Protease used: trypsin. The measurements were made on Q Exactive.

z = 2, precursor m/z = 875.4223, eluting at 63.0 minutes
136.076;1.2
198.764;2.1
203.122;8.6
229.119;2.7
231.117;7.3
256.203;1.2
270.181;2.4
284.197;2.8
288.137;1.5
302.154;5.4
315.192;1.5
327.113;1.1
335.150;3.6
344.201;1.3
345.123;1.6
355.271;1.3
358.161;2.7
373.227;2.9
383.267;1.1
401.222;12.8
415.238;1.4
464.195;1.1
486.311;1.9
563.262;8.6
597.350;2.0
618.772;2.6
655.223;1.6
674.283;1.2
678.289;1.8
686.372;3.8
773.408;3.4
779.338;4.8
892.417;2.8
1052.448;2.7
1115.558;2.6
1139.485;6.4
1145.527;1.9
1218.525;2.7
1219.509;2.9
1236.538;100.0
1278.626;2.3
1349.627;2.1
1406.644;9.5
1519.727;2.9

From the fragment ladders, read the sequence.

The precursor ion at m/z 875.4223 carries charge 2+, so its neutral mass is 1748.830 Da.

For the y series, read from the C-terminus and start from water plus a proton (19.018):
y2 335.150: +316.132 = a gap that fits C(+57.02) + R (order open)
y3 464.195: +129.045 = E
y4 563.262: +99.067 = V
y5 678.289: +115.027 = D
y6 779.338: +101.049 = T
y7 892.417: +113.079 = L/I
y8 1052.448: +160.031 = C(+57.02)
y9 1139.485: +87.037 = S
y10 1236.538: +97.053 = P
y11 1349.627: +113.089 = L/I
y12 1406.644: +57.017 = G
y13 1519.727: +113.083 = L/I
MH+ exceeds the last y ion by 230.11, corresponding to a gap that fits M + V (order open)

We read the b series from the N-terminus, starting from a proton (1.007):
b2 231.117: +230.110 = a gap that fits E + T, or M + V (order open)
b3 344.201: +113.084 = L/I
b4 401.222: +57.021 = G

These steps get as far as (230.110 Da)LGLPSC(+57.02)LTDVE(316.132 Da), leaving the gaps open. Any L could be I.

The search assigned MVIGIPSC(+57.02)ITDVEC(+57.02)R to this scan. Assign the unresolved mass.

MV weighs 230.109, for the gap of 230.110.
C(+57.02)R weighs 316.132, for the gap of 316.132.
Total: 1748.826 Da calculated, 1748.830 Da from the precursor.

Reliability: confident
Labelled peaks: a2 at 203.122; b2 at 231.117; VIG internal at 270.181; IGI internal at 284.197; PSC(+57.02)-H2O internal at 327.113; y2 at 335.150; b3 at 344.201; PSC(+57.02) internal at 345.123; a4 at 373.227; VIGI internal at 383.267; b4 at 401.222; y3 at 464.195; y4 at 563.262; y10^2 at 618.772; PSC(+57.02)ITD internal at 674.283; y5 at 678.289; y6 at 779.338; y7 at 892.417; y8 at 1052.448; y9 at 1139.485; y10-H2O at 1218.525; y10-NH3 at 1219.509; y10 at 1236.538; y11 at 1349.627; y12 at 1406.644; y13 at 1519.727
Probably mixed in: LDELYDNLSPDDLVK (2+, m/z 874.94): b2 at 229.119; b3 at 358.161; y6 at 686.372; y7 at 773.408; y10 at 1115.558; y11 at 1278.626